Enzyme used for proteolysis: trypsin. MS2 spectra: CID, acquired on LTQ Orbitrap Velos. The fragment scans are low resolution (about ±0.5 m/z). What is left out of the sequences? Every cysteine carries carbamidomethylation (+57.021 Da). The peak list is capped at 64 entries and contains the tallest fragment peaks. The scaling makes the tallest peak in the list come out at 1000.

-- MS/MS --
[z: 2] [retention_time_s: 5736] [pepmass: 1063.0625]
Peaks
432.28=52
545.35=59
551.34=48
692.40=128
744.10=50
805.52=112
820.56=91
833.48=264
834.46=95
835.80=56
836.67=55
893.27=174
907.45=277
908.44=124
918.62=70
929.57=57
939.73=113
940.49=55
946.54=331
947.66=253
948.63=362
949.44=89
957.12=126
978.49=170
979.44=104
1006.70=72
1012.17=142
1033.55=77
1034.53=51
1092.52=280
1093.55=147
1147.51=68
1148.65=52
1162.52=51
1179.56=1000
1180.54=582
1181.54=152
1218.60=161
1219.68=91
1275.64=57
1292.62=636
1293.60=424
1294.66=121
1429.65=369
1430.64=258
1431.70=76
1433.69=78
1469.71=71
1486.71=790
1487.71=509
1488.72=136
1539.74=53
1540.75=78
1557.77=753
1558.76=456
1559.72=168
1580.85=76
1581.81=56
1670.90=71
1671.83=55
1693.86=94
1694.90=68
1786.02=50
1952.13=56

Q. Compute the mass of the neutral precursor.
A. Take the m/z, subtract 1.00728, multiply what remains by 2, and you get 2124.110 Da.

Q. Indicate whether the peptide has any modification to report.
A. No modifications to list.

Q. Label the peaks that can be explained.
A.
* 432.28 = y3 +QER
* 545.35 = y4 +L
* 692.40 = y5 +F
* 820.56 = y6 +Q
* 907.45 = y7 +S
* 978.49 = y8 +A
* 1092.52 = y9 +N
* 1179.56 = y10 +S
* 1292.62 = y11 +L
* 1429.65 = y12 +H
* 1486.71 = y13 +G
* 744.10 = y13 2+
* 1557.77 = y14 +A
* 1670.90 = y15 +I
* 835.80 = y15 2+
* 893.27 = y16 2+ +N
* 957.12 = y17 2+ +Q
* 1006.70 = y18 2+ +V
* 833.48 = b8
* 946.54 = b9 +L
* 1033.55 = b10 +S
* 1147.51 = b11 +N
* 1218.60 = b12 +A
* 1433.69 = b14 +SQ
* 1580.85 = b15 +F
* 1693.86 = b16 +L
* 1162.52 = y10-NH3
* 1275.64 = y11-NH3
* 1469.71 = y13-NH3
* 1539.74 = y14-H2O
* 1540.75 = y14-NH3
* 551.34 = b5-NH3
* 929.57 = b9-NH3
* 805.52 = a8
* 918.62 = a9
* 834.46 = b8 M+1
* 908.44 = y7 M+1
* 947.66 = b9 M+1
* 979.44 = y8 M+1
* 1034.53 = b10 M+1
* 1093.55 = y9 M+1
* 1148.65 = b11 M+1
* 1180.54 = y10 M+1
* 1219.68 = b12 M+1
* 1293.60 = y11 M+1
* 1430.64 = y12 M+1
* 1487.71 = y13 M+1
* 1558.76 = y14 M+1
* 1581.81 = b15 M+1
* 1671.83 = y15 M+1
* 1694.90 = b16 M+1

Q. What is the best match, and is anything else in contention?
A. LVQNIAGHLSNASQFLQER, probability 99%

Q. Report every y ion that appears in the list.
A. y3, y4, y5, y6, y7, y8, y9, y10, y11, y12, y13, y14, y15, y16, y17 and y18.